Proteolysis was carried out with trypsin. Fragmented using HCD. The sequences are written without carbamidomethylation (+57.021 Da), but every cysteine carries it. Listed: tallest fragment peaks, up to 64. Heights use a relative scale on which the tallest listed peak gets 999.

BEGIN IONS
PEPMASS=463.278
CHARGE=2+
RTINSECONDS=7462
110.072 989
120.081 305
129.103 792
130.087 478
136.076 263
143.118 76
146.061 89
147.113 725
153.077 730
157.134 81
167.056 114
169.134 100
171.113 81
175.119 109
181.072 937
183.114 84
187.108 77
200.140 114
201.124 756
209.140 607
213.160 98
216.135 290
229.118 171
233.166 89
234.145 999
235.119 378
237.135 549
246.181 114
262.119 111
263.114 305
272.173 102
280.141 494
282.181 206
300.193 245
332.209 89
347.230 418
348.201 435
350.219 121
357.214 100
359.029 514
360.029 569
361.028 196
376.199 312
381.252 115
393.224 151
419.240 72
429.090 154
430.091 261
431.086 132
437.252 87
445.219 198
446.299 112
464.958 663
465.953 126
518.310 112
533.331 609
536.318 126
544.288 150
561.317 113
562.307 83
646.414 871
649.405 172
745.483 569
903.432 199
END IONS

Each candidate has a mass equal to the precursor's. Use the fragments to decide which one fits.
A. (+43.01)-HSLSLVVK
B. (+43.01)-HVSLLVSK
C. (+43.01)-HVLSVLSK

(+43.01)-HVLSVLSK, candidate C. Matches among the b and y ions: 4 for A, 7 for B and 10 for C.

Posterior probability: 0.99
Matched peaks: imm. H 110.072, y1-H2O 129.103, y1-NH3 130.087, y1 147.113, a1 153.077, b1 181.072, internal LS-H2O 183.114, internal SV 187.108, internal LS 201.124, internal VL 213.160, y2-H2O 216.135, y2 234.145, b2 280.141, internal VLS-H2O 282.181, internal VLS 300.193, y3 347.230, b3 393.224, y4 446.299, y5 533.331, b5-H2O 561.317, y6 646.414, y7 745.483